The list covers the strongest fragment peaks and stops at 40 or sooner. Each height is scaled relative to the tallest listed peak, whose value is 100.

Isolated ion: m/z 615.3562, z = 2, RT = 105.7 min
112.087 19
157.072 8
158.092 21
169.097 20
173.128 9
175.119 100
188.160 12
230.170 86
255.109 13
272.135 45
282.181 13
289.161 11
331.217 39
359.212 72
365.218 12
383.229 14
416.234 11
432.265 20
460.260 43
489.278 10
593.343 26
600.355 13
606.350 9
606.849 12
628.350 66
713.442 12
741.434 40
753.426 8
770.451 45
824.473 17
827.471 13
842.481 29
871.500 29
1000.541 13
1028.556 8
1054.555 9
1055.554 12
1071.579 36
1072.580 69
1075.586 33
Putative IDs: {"[TMT6plex]-ETPALTVNR": 0.99}
Intensity explained: 74%; Backbone bonds with an ion: 7 of 8; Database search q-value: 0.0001; Protein: Acetyl-CoA acyltransferase 2 (ACAA2, A0A5F9C1N1); Taxon: Oryctolagus cuniculus; Precursor neutral mass: 1228.698 Da; Order not shown by the fragments: P3-A4
Annotated peaks:
175.119 → y1+
289.161 → y2+
489.278 → y4+
770.451 → y7+
871.500 → y8+
359.212 → b1+
460.260 → b2+
628.350 → b4+
741.434 → b5+
842.481 → b6+
158.092 → y1-NH3+
272.135 → y2-NH3+
753.426 → y7-NH3+
824.473 → b6-H2O+
331.217 → a1+
432.265 → a2+
600.355 → a4+
713.442 → a5+
606.350 → precursor-H2O++
606.849 → precursor-NH3++
169.097 → internal PA
282.181 → internal PAL
383.229 → internal TPAL
112.087 → imm(R-NH3)
230.170 → whole tag

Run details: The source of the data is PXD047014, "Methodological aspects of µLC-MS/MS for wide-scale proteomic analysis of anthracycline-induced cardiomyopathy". The sample was prepared from Oryctolagus cuniculus. The sample: strain: New Zealand White; material: left ventricular myocardium; tmt channels: daunorubicin-treated and saline control, 3 animals each. The digesting enzyme was trypsin. MS2 spectra: HCD, acquired on Q Exactive.